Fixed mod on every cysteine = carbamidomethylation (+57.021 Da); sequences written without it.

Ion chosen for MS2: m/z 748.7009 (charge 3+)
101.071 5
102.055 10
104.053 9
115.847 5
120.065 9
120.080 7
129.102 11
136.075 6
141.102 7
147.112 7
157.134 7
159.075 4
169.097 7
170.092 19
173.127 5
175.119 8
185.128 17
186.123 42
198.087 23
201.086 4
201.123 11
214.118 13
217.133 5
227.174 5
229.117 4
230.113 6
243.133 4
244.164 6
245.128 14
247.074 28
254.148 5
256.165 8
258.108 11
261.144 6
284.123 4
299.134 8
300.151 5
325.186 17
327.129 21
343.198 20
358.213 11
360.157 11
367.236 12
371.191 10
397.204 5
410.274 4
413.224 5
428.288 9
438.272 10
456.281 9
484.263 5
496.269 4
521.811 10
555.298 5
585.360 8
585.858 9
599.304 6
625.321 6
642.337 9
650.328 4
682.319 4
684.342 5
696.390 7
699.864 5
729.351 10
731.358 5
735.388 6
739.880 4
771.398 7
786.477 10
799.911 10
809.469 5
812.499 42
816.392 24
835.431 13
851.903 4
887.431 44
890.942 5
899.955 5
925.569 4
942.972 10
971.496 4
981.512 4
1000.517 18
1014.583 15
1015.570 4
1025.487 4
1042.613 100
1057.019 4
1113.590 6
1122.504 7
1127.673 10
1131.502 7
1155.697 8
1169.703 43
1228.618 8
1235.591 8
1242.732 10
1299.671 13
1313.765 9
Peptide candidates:
1. MDLSQAEAVADLIASSSAATHR	99%
Mods: none | Elemental formula: C92H154N28O35S | Monoisotopic mass: 2243.0852 Da | Precursor mass error: -1.9 ppm | Matched intensity: 28% | Bond coverage: 19 of 21 | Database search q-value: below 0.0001 | Order not fixed by the main ion series: S4-Q5, T20-H21
Interpreted peaks: y9 (887.431); b2 (247.074); y8 (816.392); y10 (1000.517); y17²⁺ (835.431); y13 (1299.671); b3 (360.157); AEAV internal (371.191); y19²⁺ (942.972); y7 (729.351); y16²⁺ (799.911); immonium E (102.055); y6 (642.337); immonium M (104.053); y1 (175.119); y12 (1228.618); b11 (1131.502); SAA internal (230.113); y11 (1113.590); y15²⁺ (735.388); y4 (484.263); y5 (555.298); immonium Q (101.071); y3 (413.224); y18-NH3²⁺ (890.942); y14²⁺ (699.864); y13²⁺ (650.328); y21²⁺ (1057.019)
Likely also present: LAASLPDTVVLAISK, charge 2, m/z 749.45; its peaks: y1 (147.112); b2 (185.128); b3 (256.165); b4 (343.198); b5 (456.281); y10 (1042.613); y11 (1155.697); y12 (1242.732); y13 (1313.765)

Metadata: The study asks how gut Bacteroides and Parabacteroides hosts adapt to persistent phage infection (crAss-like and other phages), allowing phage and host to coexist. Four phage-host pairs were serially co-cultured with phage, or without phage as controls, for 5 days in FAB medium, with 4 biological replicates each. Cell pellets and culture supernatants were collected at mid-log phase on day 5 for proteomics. Proteolysis: trypsin. The spectra come from Orbitrap Exploris 480, and fragmentation was by HCD.